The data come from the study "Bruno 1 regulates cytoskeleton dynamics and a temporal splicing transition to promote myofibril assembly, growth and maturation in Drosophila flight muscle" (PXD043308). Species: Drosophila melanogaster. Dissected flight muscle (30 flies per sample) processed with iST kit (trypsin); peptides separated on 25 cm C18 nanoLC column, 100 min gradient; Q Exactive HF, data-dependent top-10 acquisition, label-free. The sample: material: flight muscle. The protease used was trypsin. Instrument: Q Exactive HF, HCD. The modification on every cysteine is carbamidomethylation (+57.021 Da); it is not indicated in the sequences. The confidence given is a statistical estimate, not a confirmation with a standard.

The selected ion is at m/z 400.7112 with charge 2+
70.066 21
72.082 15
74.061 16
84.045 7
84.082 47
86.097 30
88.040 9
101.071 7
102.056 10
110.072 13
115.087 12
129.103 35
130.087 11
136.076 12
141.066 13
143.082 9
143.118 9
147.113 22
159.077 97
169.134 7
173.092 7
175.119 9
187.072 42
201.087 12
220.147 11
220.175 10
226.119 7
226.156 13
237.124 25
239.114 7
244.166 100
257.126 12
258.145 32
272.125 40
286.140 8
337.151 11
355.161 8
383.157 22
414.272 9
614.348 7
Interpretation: DAAEAVPK (very high, 99%)
Molecular formula: C34H57N9O13
Share of listed intensity explained: 66%
Order taken from the database: D1-A2, A3-E4, A5-V6
Interpreted peaks: y1 = 147.113; y2 = 244.166; y4 = 414.272; y6 = 614.348; b2 = 187.072; y1-H2O = 129.103; y1-NH3 = 130.087; y2-H2O = 226.156; a1 = 88.040; a2 = 159.077; internal-AA-CO = 115.087; internal-AA = 143.082; internal-AE-CO = 173.092; internal-AE = 201.087; internal-AAE = 272.125; imm P = 70.066; imm V = 72.082; imm E-H2O = 84.045; imm K-NH3 = 84.082; imm E = 102.056